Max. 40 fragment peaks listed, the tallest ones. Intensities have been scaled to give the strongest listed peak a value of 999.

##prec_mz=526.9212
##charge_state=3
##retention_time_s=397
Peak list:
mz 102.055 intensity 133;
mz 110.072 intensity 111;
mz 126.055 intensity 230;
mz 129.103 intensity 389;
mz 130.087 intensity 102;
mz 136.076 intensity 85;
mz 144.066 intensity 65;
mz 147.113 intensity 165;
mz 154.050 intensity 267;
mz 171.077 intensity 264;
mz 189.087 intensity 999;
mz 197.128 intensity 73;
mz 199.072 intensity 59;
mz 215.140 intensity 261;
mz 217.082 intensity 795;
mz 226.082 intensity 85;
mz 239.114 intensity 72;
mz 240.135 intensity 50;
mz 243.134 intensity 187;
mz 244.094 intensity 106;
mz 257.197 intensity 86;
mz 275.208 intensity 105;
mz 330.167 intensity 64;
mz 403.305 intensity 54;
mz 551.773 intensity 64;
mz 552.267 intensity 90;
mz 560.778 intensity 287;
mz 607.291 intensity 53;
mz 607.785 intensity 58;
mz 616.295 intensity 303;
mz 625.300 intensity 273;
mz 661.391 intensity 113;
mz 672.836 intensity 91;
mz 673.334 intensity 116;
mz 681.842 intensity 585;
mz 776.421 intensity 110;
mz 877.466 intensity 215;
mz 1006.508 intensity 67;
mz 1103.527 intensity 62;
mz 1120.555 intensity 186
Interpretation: SELENETDEEKKK
How sure: 0.99
Runners-up: none found
Modified residues: none | Molecular formula: C64H107N17O29 | From protein: Endoplasmin, putative (PF3D7_1222300, Q8I0V4) | Position in protein: 479-491 | Precursor neutral mass: 1577.742 Da | Order not fixed by the main ion series: S1-E2
Labelled peaks:
189.087  a_2
217.082  b_2
681.842  y_11(2+)
129.103  y_1-H2O
616.295  y_10-H2O(2+)
560.778  y_9(2+)
625.300  y_10(2+)
215.140  int(EL-CO)
877.466  y_7
243.134  int(EL)
1120.555  y_9
147.113  y_1
102.055  E immonium
673.334  y_11-NH3(2+)
661.391  y_5
776.421  y_6
244.094  int(EN)
275.208  y_2
130.087  y_1-NH3
672.836  y_11-H2O(2+)
552.267  y_9-NH3(2+)
257.197  y_2-H2O
226.082  int(EN-H2O)
1006.508  y_8
330.167  b_3
551.773  y_9-H2O(2+)
1103.527  y_9-NH3
199.072  b_2-H2O
403.305  y_3

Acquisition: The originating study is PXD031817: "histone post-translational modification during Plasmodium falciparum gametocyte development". Derived from Plasmodium falciparum 3D7. Recorded for this sample: strain: 3D7; material: gametocytes; extract: acid-extracted histones, in-gel digest. Enzymatic digestion was performed using trypsin. Tandem mass spectra were obtained on Q Exactive Plus.